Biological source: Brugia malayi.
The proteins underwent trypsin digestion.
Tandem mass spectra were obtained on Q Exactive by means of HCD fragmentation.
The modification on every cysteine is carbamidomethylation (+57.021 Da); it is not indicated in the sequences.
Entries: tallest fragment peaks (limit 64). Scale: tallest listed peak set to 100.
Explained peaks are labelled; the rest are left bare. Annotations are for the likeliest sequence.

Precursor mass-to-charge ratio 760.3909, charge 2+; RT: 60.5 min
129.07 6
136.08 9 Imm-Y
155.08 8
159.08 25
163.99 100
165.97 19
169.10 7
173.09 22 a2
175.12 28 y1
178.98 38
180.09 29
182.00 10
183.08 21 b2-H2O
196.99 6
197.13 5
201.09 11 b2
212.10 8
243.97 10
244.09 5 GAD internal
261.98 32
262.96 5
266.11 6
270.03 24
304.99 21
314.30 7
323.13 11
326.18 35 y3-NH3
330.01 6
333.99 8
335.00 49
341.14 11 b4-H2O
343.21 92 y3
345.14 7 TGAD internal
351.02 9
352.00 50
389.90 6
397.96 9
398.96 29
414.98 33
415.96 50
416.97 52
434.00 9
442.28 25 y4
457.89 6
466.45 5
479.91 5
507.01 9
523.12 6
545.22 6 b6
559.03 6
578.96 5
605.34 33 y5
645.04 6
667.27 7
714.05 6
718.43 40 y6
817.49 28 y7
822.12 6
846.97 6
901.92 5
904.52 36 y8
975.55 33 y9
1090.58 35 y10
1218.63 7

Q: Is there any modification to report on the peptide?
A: No.

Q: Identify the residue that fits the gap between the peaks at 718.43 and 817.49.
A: The spacing comes out at 99.06. That corresponds to valine (V), residue mass 99.07.

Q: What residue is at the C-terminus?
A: Residue: arginine (R).

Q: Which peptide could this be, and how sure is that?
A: EATGADASVIYVPAR
Match probability: 99%

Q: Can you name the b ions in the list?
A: b2 and b6.

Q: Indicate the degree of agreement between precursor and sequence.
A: Calculation gives m/z 760.3912, hence an error of -0.4 ppm.